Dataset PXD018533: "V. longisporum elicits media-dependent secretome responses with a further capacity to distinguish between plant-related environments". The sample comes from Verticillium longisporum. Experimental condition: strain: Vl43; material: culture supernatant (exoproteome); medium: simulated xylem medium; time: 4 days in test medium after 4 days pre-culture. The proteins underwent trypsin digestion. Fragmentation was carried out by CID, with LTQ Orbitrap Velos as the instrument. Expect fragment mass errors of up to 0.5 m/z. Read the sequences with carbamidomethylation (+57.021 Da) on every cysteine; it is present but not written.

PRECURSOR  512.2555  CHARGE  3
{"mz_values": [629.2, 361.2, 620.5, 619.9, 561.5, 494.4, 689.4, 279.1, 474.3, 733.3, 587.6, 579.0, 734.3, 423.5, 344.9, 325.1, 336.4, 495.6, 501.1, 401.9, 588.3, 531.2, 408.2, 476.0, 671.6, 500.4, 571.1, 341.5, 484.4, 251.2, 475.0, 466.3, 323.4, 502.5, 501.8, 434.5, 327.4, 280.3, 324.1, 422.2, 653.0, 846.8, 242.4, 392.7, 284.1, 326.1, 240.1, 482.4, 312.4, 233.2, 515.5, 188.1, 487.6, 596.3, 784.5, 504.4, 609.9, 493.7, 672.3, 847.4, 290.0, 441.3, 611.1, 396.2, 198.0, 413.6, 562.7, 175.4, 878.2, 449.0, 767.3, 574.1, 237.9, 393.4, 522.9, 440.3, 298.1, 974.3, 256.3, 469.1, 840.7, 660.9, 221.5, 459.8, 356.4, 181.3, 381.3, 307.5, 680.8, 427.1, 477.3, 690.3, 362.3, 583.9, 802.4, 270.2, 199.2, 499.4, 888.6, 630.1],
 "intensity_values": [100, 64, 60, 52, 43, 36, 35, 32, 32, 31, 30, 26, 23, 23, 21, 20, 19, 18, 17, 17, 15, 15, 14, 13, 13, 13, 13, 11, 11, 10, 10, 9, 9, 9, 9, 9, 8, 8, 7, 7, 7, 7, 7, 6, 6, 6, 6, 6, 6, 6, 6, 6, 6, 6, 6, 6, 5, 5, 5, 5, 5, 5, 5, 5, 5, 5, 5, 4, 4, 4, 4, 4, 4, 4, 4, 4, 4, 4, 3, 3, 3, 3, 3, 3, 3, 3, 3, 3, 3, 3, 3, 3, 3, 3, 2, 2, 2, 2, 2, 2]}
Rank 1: YDPEDLLQSLWR
Match probability: 99%
Modifications: none | Calculated monoisotopic mass: 1533.7464 Da | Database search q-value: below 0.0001 | Observed mass: 1533.745 Da
Fragment ions: {"y2": 361.2, "y3": 474.3, "y4": 561.5, "y5": 689.4, "y6": 802.4, "y6(2+)": 401.9, "y10(2+)": 629.2, "b2": 279.1, "b6": 733.3, "b9(2+)": 531.2, "b10-H2O(2+)": 579.0, "a2": 251.2, "y2 iso1": 362.3, "y5 iso1": 690.3}